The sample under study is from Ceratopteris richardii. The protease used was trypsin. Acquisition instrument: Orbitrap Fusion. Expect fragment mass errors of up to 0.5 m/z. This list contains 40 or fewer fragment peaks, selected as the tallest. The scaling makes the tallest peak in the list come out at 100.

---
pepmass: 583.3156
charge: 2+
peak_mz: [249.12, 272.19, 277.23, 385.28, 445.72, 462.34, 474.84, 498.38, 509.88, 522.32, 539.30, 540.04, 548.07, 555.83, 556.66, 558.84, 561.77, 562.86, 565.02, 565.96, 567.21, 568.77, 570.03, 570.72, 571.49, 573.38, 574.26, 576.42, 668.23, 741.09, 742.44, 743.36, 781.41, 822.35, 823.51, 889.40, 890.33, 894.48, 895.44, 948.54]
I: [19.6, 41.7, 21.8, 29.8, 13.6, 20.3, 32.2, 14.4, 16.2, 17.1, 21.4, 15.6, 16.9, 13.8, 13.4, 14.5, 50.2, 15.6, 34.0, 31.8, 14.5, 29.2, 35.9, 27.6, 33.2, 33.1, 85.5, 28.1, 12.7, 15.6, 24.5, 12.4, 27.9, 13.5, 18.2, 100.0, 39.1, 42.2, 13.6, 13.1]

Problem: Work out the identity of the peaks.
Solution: 272.19 -> y2+ +PR, 385.28 -> y3+ +L, 498.38 -> y4+ +L, 742.44 -> y6+ +DE, 889.40 -> y7+ +F, 277.23 -> b2+ +LY, 539.30 -> b4+ +FD, 668.23 -> b5+ +E, 781.41 -> b6+ +L, 894.48 -> b7+ +L, 249.12 -> a2+, 574.26 -> prec-H2O++, 743.36 -> y6+ iso1, 890.33 -> y7+ iso1, 895.44 -> b7+ iso1

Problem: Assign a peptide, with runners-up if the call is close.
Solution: LYFDELLPR
Estimated confidence: 99%

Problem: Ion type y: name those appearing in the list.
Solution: y2, y3, y4, y6 and y7.

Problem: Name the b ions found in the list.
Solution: b2, b4, b5, b6 and b7.